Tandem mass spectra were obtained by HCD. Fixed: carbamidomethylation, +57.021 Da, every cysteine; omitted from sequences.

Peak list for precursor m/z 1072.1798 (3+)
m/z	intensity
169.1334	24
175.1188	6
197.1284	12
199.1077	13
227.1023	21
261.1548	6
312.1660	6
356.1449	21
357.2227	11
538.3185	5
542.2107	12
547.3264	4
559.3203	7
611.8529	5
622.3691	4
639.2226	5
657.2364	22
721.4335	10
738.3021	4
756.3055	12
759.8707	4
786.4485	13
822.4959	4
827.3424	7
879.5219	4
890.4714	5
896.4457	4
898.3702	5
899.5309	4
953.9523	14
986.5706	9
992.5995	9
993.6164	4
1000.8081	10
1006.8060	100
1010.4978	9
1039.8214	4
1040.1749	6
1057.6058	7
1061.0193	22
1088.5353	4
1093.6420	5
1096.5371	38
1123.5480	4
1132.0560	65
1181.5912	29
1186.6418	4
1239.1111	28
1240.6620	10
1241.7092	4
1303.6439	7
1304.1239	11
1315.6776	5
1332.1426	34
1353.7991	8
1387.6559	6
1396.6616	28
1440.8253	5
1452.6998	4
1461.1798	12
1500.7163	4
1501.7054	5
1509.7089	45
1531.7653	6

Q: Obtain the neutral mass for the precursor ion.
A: 3213.518 Da, which is the difference m/z − 1.00728 multiplied by 3.

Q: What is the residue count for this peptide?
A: It contains 29 residues.

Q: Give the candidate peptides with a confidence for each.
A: PVPEEGEDVAATISATETLSEEEQEELRR
Reliability: 0.99
Other candidates: nothing close

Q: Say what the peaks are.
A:
m/z 175.1188: y(1)
m/z 1088.5353: y(8)
m/z 759.8707: y(12) 2+
m/z 953.9523: y(16) 2+
m/z 1010.4978: y(17) 2+
m/z 1061.0193: y(18) 2+
m/z 1096.5371: y(19) 2+
m/z 1132.0560: y(20) 2+
m/z 1181.5912: y(21) 2+
m/z 1239.1111: y(22) 2+
m/z 1332.1426: y(24) 2+
m/z 1396.6616: y(25) 2+
m/z 1461.1798: y(26) 2+
m/z 1509.7089: y(27) 2+
m/z 1006.8060: y(27) 3+
m/z 197.1284: b(2)
m/z 1500.7163: y(12)-H2O
m/z 1501.7054: y(12)-NH3
m/z 1123.5480: y(20)-NH3 2+
m/z 1387.6559: y(25)-H2O 2+
m/z 169.1334: a(2)
m/z 199.1077: int. PE-CO
m/z 227.1023: int. PE
m/z 356.1449: int. PEE
m/z 542.2107: int. PEEGE
m/z 657.2364: int. PEEGED